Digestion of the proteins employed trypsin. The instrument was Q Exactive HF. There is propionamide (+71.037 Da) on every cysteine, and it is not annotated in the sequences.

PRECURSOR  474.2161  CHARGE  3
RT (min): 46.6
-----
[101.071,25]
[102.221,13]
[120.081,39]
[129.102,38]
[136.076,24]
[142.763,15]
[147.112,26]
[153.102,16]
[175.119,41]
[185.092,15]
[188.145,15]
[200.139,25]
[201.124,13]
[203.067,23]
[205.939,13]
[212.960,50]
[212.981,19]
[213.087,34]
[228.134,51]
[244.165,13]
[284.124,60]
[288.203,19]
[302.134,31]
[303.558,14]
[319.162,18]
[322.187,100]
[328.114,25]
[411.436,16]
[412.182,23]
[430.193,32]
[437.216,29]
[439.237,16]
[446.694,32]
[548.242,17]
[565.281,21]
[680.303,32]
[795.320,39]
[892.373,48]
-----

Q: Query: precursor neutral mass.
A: A neutral mass of 1419.626 Da follows from (m/z − 1.00728) × 3.

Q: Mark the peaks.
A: 101.071 -> imm(Q), 120.081 -> imm(F), 175.119 -> y1+, 185.092 -> int(PD-CO), 200.139 -> int(VQ-CO), 203.067 -> b2+, 213.087 -> int(PD), 228.134 -> int(VQ), 284.124 -> b3-H2O+, 302.134 -> b3+, 322.187 -> y2+, 328.114 -> int(PDD), 412.182 -> b4-H2O+, 430.193 -> b4+, 437.216 -> y3+, 446.694 -> y7++, 548.242 -> y4-NH3+, 565.281 -> y4+, 680.303 -> y5+, 795.320 -> y6+, 892.373 -> y7+

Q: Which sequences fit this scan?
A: DSVQVPDDQDFR
Confidence: high, 99%

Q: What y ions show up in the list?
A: y1, y2, y3, y4, y5, y6 and y7.